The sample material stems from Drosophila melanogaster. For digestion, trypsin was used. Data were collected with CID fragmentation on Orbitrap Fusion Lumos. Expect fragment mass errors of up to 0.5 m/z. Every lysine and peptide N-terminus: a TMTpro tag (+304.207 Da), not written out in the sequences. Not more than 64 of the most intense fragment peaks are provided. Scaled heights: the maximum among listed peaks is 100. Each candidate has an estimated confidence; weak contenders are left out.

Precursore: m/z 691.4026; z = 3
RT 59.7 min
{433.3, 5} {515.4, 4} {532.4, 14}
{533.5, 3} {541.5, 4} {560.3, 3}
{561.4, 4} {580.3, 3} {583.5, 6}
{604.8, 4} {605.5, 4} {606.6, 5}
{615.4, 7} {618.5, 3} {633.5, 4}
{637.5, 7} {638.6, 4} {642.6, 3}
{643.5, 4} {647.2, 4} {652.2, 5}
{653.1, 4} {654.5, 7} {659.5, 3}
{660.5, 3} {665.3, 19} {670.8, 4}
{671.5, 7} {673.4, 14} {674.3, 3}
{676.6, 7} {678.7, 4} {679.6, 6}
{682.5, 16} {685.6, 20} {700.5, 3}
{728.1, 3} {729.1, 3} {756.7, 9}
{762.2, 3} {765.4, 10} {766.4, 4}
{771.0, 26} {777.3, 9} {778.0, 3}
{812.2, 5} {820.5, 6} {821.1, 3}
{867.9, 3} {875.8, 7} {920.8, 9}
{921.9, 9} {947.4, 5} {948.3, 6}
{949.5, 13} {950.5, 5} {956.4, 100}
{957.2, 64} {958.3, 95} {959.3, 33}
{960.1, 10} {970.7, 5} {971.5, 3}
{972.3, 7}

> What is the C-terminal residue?
Arginine, R.

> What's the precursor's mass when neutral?
2071.186 Da, from (m/z − 1.00728) × 3.

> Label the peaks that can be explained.
y4	532.4
y11 2+	756.7
b1	433.3
b2	561.4
b4	765.4
b9 2+	771.0
b12 2+	949.5
precursor-H2O 3+	685.6
b4 isotope	766.4

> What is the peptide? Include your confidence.
QQGFGGQTKPIFR (very strong, 99%)

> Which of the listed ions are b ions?
b1, b2, b4, b9 and b12.

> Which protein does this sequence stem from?
IP15820p (Q29QX9), residues 62 to 74 (other genes whose proteins hold it: 2).